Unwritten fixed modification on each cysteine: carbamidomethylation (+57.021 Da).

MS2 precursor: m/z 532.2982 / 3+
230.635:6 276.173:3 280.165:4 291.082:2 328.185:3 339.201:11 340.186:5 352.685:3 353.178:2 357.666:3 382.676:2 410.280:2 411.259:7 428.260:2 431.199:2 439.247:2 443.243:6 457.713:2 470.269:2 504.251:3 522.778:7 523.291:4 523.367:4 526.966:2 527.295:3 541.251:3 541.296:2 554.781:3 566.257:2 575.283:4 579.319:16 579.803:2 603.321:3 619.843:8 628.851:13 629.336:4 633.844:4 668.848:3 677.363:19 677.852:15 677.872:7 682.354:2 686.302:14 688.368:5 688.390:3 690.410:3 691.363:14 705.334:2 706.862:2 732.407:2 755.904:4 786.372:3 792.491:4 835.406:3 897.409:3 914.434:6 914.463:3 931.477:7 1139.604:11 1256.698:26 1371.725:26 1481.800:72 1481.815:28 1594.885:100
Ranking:
1. LKD[Dehydrated]VLLQVEDERR	good
Mods: dehydration on D3 | Formula: C69H119N21O22 | Share of listed intensity explained: 60% | Bonds covered: 9 of 12 | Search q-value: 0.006 | Source protein: Myosin-9 (Myh9, Q8VDD5) | Species: Mus musculus
Annotated peaks: y3++ at 230.635, b3 at 339.201, y3-NH3 at 443.243, y7-NH3++ at 457.713, y8++ at 522.778, y4 at 575.283, y9++ at 579.319, y10-H2O++ at 619.843, y10++ at 628.851, y11-NH3++ at 668.848, y11++ at 677.363, y12-H2O++ at 732.407, y6-NH3 at 786.372, b7 at 792.491, y7-NH3 at 914.434, y7 at 931.477, y9-H2O at 1139.604, y10 at 1256.698, y12 at 1481.800, prec at 1594.885

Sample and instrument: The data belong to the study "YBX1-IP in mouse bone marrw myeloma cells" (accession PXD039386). The sample under study is from Mus musculus. Sample details: material: bone marrow myeloma cells; treatment: immunoprecipitation with anti-YBX1 antibody; extract: YBX1 immunoprecipitate, in-gel trypsin digest. The proteins underwent trypsin digestion. The peptide ions were fragmented by CID; the mass spectrometer was Q Exactive HF.